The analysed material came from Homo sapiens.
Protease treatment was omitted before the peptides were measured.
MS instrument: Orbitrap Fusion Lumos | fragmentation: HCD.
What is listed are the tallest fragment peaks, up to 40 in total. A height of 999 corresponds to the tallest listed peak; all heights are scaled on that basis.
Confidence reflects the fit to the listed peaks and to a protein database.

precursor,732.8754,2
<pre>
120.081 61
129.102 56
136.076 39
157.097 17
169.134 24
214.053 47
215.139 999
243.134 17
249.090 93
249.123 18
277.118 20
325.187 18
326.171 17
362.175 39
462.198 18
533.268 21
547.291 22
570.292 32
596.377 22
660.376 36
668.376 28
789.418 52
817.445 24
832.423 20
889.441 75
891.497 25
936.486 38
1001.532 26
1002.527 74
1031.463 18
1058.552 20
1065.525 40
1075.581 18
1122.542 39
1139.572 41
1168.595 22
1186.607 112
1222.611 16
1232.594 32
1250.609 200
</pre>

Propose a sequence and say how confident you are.
TM[+15.9949]LGKIEFEGQPV
Est. probability: 0.99
Other candidates: none close

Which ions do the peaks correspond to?
120.081 = F immonium | 215.139 = y2+ | 243.134 = int. IE | 249.090 = b2+ | 249.123 = int. EF-CO | 277.118 = int. EF | 325.187 = y3-H2O+ | 326.171 = y3-NH3+ | 362.175 = b3+ | 462.198 = int. FEGQ | 533.268 = b9++ | 547.291 = b5+ | 596.377 = b6-CH4SO+ | 660.376 = b6+ | 789.418 = b7+ | 936.486 = b8+ | 1001.532 = b9-CH4SO+ | 1058.552 = b10-CH4SO+ | 1065.525 = b9+ | 1122.542 = b10+ | 1186.607 = b11-CH4SO+ | 1222.611 = a11+ | 1232.594 = b11-H2O+ | 1250.609 = b11+